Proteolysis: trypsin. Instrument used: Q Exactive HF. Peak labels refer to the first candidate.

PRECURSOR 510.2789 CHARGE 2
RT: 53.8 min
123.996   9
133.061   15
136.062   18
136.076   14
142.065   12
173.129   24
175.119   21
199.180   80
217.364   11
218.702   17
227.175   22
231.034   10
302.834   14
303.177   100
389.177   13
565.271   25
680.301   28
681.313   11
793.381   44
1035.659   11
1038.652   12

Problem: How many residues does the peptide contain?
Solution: Residue count: 8.

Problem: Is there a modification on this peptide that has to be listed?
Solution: No.

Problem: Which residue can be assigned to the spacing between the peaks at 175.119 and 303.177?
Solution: The gap equals 128.058 and corresponds to glutamine (Q), which has a residue mass of 128.059.

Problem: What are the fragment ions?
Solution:
| m/z | ion |
|---|---|
| 175.119 | y1 |
| 303.177 | y2 |
| 565.271 | y4 |
| 680.301 | y5 |
| 793.381 | y6 |
| 227.175 | b2 |
| 199.180 | a2 |

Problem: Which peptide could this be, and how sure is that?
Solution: LLLDFDQR
Est. probability: 99%
Other possibilities: none close

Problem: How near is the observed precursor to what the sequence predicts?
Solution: Taking 510.2796 as the calculated m/z, the error equals -1.5 ppm.

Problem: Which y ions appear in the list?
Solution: y1, y2, y4, y5 and y6.

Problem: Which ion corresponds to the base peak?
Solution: At m/z 303.177: y2, corresponding to the last 2 residues (QR), charge 1+.

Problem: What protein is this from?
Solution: EGF-like domain-containing protein (PROFUN_07405, A0A2P6MTH3, Planoprotostelium fungivorum), residues 1145 to 1152.